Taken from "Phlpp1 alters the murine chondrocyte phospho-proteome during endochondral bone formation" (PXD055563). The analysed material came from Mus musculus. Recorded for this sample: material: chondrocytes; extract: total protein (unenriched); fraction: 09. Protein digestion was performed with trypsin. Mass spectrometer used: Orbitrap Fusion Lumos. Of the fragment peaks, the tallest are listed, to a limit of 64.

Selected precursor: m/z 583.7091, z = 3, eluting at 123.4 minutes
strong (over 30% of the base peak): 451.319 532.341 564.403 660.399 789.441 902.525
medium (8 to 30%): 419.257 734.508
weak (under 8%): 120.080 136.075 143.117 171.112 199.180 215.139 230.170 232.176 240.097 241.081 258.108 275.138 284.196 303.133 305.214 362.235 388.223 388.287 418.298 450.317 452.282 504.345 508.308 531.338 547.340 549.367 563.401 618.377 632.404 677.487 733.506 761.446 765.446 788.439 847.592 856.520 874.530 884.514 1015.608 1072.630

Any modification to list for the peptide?
Yes. Modification list: a TMTpro tag on the N-terminus and a TMTpro tag on K11.

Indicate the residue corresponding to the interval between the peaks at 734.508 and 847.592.
A residue mass of 113.084, that of leucine or isoleucine (L/I), matches the observed gap of 113.084.

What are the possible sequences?
[TMTpro]-GGIQELIGLIK[TMTpro] (prob. 99%)

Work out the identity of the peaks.
451.319 -> y1; 564.403 -> y2; 677.487 -> y3; 734.508 -> y4; 847.592 -> y5; 362.235 -> b1; 419.257 -> b2; 532.341 -> b3; 660.399 -> b4; 789.441 -> b5; 902.525 -> b6; 1015.608 -> b7; 1072.630 -> b8; 884.514 -> b6-H2O; 504.345 -> a3; 632.404 -> a4; 761.446 -> a5; 874.530 -> a6; 143.117 -> int GI-CO; 171.112 -> int GI; 240.097 -> int QE-H2O; 258.108 -> int QE; 284.196 -> int LIG; 305.214 -> whole tag

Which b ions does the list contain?
b1, b2, b3, b4, b5, b6, b7 and b8.

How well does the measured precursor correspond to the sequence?
Expected m/z 583.7092; deviation -0.1 ppm.

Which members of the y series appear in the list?
y1, y2, y3, y4 and y5.

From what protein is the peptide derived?
Replication factor C subunit 1 (Rfc1, P35601), residues 716 to 726.